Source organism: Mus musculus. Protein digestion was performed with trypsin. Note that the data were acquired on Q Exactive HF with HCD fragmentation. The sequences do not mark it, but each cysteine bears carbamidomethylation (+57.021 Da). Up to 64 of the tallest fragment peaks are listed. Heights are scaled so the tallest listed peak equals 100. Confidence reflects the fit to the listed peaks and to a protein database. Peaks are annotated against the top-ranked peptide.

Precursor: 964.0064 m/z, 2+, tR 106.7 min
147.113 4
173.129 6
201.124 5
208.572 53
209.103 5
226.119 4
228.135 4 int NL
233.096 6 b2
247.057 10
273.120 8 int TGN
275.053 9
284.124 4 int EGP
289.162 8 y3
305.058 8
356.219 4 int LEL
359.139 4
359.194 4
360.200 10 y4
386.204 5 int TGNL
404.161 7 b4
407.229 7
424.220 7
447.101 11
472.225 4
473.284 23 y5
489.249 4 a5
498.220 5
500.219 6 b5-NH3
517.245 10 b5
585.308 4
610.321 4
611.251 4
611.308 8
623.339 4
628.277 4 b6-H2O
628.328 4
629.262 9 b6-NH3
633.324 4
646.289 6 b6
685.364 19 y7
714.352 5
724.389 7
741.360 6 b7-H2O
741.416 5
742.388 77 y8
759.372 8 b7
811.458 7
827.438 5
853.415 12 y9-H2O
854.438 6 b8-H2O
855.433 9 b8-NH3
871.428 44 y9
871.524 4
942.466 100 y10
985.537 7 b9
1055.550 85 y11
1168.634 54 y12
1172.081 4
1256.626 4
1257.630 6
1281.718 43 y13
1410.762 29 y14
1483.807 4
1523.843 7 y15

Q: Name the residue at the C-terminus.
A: Arginine [R].

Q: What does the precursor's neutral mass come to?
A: The value is 1925.998 Da, the product of (m/z − 1.00728) and 2.

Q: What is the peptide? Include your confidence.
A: MTGNLELLLAEGPDLAGGR (99%)

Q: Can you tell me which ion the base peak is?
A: The peak at m/z 942.466 is the ion y10, which here means the last 10 residues (AEGPDLAGGR), charge 1+.

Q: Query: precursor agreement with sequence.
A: Error in ppm: +5.3 (calculated m/z 964.0013).